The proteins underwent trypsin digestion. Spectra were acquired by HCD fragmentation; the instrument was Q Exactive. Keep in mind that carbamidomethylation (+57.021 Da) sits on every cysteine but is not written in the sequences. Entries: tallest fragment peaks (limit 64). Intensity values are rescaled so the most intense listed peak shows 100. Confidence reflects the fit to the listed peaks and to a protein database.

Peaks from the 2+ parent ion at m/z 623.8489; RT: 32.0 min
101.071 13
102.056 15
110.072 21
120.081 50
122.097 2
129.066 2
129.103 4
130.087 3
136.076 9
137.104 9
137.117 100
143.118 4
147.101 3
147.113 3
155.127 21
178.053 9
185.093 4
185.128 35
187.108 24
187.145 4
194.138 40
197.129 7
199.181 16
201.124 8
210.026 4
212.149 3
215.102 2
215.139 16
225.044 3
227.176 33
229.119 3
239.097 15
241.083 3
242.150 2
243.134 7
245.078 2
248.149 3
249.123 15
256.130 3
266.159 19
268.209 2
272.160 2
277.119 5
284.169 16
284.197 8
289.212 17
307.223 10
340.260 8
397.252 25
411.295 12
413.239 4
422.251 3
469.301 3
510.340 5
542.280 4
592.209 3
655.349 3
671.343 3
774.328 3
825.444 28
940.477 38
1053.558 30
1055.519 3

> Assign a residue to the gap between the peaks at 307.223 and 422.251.
gap=115.028; residue=aspartate (D); residue mass=115.027

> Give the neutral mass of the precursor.
First m/z − 1.00728, then × 2: 1245.683 Da.

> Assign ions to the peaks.
185.13 y1
411.30 y3
825.44 y7
940.48 y8
1053.56 y9
194.14 b2
307.22 b3
422.25 b4
289.21 b3-H2O
101.07 imm. Q

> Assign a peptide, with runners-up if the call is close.
GK[Label:13C(6)15N(2)]LDGNQDLIR[Label:13C(6)15N(4)] - very high, 99%

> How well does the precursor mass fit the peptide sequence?
Calc. m/z 623.8471, error +2.9 ppm.

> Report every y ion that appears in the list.
y1, y3, y7, y8 and y9.

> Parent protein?
Isocitrate dehydrogenase [NADP], mitochondrial (IDH2, P48735, Homo sapiens), residues 383 to 393.

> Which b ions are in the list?
b2, b3 and b4.